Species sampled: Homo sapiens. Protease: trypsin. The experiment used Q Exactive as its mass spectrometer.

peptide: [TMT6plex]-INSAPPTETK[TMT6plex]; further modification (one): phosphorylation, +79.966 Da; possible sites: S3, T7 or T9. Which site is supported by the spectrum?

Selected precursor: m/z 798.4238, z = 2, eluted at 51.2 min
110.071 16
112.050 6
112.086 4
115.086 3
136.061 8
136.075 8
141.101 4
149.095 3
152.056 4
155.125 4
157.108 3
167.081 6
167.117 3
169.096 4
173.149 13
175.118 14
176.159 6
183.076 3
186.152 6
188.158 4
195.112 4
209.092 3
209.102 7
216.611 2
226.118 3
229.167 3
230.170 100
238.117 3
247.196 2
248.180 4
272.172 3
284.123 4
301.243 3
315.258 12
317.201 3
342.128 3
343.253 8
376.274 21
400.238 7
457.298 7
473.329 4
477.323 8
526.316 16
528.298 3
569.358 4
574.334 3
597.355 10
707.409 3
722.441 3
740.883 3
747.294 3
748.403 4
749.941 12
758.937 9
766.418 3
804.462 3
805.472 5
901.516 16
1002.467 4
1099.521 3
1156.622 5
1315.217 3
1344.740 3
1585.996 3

S3 accounts for y_4 at 707.409, y_5 at 804.462 and y_6 at 901.516, which T7 cannot do. y_2 at 477.323, y_4 at 707.409 and y_6 at 901.516 can be explained by S3 but not by T9. Site assignment: S3 ([TMT6plex]-INS[Phospho]APPTETK[TMT6plex]).

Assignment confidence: 0.99
Peaks accounted for:
| m/z | ion |
|---|---|
| 376.274 | y_1 |
| 477.323 | y_2 |
| 707.409 | y_4 |
| 804.462 | y_5 |
| 901.516 | y_6 |
| 343.253 | b_1 |
| 457.298 | b_2 |
| 526.316 | b_3-H3PO4 |
| 597.355 | b_4-H3PO4 |
| 315.258 | a_1 |
| 230.170 | tag ion |